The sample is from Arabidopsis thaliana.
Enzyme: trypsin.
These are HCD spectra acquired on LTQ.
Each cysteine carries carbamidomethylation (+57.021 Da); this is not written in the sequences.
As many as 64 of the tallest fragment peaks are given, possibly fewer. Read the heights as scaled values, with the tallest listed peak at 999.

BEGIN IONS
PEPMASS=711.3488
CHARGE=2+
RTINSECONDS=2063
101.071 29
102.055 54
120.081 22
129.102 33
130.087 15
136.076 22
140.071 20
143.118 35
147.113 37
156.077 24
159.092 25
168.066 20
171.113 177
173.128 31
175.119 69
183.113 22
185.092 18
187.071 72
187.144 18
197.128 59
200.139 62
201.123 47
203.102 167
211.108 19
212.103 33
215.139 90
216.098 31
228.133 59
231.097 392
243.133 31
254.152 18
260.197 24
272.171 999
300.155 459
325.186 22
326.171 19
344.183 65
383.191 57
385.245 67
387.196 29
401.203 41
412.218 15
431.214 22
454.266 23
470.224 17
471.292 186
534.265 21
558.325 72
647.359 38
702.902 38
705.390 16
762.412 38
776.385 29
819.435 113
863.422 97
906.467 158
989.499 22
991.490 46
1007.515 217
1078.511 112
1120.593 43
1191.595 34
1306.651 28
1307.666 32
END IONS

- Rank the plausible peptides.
  TELSQSELFDPR (0.99)

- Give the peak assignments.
  m/z 101.071: Q immonium
m/z 102.055: E immonium
m/z 120.081: F immonium
m/z 173.128: internal-LS-CO
m/z 175.119: y1
m/z 183.113: internal-LS-H2O
m/z 201.123: internal-LS
m/z 203.102: a2
m/z 215.139: internal-EL-CO
m/z 216.098: internal-SQ
m/z 231.097: b2
m/z 243.133: internal-EL
m/z 272.171: y2
m/z 326.171: b3-H2O
m/z 344.183: b3
m/z 387.196: y3
m/z 431.214: b4
m/z 534.265: y4
m/z 647.359: y5
m/z 776.385: y6
m/z 863.422: y7
m/z 991.490: y8
m/z 1078.511: y9
m/z 1191.595: y10

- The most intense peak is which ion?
  The peak at m/z 272.171 belongs to y2, i.e. the last 2 residues (PR), charge 1+.

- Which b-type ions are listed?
  b2, b3 and b4.

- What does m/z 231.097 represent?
  It is b2 at m/z 231.097: the first 2 residues (TE), charge 1+.